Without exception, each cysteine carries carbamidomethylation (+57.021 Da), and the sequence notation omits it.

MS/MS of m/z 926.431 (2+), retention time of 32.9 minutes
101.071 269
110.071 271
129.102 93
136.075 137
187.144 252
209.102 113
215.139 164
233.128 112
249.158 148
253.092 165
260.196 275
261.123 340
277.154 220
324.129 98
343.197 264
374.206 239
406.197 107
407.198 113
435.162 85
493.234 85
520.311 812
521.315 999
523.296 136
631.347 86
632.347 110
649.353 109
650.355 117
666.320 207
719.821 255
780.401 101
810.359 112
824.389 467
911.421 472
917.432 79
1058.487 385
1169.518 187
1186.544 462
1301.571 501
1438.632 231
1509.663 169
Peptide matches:
1) TLQAHDQFSPFSSSSGR (99%)
Formula: C79H118N24O28; Monoisotopic mass: 1850.8547 Da; Matched intensity: 55%; From protein: Methylcrotonoyl-CoA carboxylase subunit alpha, mitochondrial (MCCC1, Q96RQ3); Position in protein: 527-543; Residues whose order the peaks leave open: T1-L2, P10-S12, S13-R17
Fragment annotation: y12 1301.57, y9 911.42, y8 824.39, y11 1186.54, y10 1058.49, imm(H) 110.07, imm(Q) 101.07, b3 343.20, y13(2+) 719.82, a2 187.14, y13 1438.63, b6 666.32, y11-NH3 1169.52, y14 1509.66, internal HD 253.09, b2 215.14, internal AH 209.10, y15-H2O(2+) 810.36, internal AHD 324.13, y5 493.23, prec-H2O(2+) 917.43

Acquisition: Origin (species): Homo sapiens. Experimental condition: clinical group: histologically normal; time: adult; material: liver; extract: basic reversed-phase peptide fractionation; method: basic reversed-phase fractionation, LTQ Orbitrap Velos; fraction: 13. The spectra were recorded with HCD fragmentation.